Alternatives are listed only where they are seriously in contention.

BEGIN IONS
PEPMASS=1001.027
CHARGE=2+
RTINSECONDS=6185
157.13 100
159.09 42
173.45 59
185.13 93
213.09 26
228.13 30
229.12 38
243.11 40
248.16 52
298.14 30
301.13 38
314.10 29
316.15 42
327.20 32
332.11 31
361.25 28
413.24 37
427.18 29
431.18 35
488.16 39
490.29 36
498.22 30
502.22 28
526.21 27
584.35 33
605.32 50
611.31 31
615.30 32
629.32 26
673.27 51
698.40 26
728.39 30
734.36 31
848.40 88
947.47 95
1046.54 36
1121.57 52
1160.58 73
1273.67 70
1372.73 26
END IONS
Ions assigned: 157.13 [a2]; 947.47 [y8]; 185.13 [b2]; 848.40 [y7]; 1160.58 [y10]; 1273.67 [y11]; 248.16 [y2]; 605.32 [y5]; 316.15 [internal-IDS]; 488.16 [internal-NEDE]; 229.12 [internal-ID]; 413.24 [b4]; 490.29 [y4]; 1046.54 [y9]; 431.18 [internal-DSEV]; 327.20 [internal-VLN]; 734.36 [y6]; 332.11 [internal-DSE]; 611.31 [b6-18]; 728.39 [b7]; 228.13 [internal-LN]; 298.14 [internal-IDS-18]; 314.10 [internal-DSE-18]; 361.25 [y3]; 1372.73 [y12]; 629.32 [b6]
First choice: AIIDSEVLNVVNEDEITK [firm, 99%]
Chemical formula: C86H145N21O33; Explained intensity: 70%; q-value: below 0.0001; Protein match: Nucleotidyl transferase AbiEii/AbiGii toxin family protein (HMPREF0397_2124, D5RFY9)

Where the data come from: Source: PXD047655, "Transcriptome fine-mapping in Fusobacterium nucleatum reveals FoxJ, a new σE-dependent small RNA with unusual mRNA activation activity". Material from Fusobacterium nucleatum subsp. nucleatum ATCC 23726 was analysed. Recorded for this sample: strain: ATCC 23726; material: cells; genome: NZ_CP028109.1. The proteins had been digested by trypsin. Tandem mass spectra were obtained on Orbitrap Fusion by means of HCD fragmentation.